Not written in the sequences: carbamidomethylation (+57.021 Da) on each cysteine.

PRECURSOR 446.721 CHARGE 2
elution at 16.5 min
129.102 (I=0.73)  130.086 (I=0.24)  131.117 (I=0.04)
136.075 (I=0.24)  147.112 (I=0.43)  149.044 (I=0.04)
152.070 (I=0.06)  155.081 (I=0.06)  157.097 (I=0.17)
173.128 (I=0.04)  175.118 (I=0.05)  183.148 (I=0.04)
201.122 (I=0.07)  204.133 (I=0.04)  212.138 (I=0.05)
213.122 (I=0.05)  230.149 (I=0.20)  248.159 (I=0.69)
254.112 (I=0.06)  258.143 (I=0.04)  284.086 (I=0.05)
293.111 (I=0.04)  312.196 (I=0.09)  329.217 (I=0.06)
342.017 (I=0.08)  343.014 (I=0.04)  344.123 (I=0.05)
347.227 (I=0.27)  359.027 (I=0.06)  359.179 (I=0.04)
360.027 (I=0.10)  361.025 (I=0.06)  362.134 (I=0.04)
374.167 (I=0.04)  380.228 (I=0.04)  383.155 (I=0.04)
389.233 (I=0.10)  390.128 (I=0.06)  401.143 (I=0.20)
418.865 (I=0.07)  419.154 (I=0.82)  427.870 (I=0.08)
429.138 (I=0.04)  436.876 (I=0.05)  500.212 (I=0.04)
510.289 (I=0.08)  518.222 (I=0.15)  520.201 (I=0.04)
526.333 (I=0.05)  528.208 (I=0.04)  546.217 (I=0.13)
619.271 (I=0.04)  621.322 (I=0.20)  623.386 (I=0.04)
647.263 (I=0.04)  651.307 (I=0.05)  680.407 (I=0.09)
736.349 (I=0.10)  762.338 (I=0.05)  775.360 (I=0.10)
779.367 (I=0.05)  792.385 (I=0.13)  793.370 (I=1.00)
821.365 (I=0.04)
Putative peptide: VGN[Ammonia-loss]EYVTK - moderate
Neutral mass: 891.427 Da
Explained peaks: 147.112 y1 +K, 248.159 y2 +T, 347.227 y3 +V, 510.289 y4 +Y, 736.349 y6 +N[Ammonia-loss]E, 793.370 y7 +G, 157.097 b2 +VG, 254.112 b3 +N[Ammonia-loss], 383.155 b4 +E, 546.217 b5 +Y, 130.086 y1-NH3, 230.149 y2-H2O, 329.217 y3-H2O, 621.322 y5-H2O, 775.360 y7-H2O, 528.208 b5-H2O, 129.102 a2, 518.222 a5, 173.128 internal VT-CO, 201.122 internal VT, 284.086 internal GN[Ammonia-loss]E, 293.111 internal EY, 390.128 internal N[Ammonia-loss]EY, 136.075 immonium Y

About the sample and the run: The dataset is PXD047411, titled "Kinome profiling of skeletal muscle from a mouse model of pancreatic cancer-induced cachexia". Sample species: Mus musculus. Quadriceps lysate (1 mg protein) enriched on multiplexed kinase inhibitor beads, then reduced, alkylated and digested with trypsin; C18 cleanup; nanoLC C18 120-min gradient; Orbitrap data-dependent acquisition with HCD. Experimental condition: strain: C57BL/6J; material: quadriceps muscle; extract: multiplexed kinase inhibitor bead enrichment. Proteins were subjected to digestion with trypsin. Peptides were fragmented with HCD and the spectra were recorded on Q Exactive HF.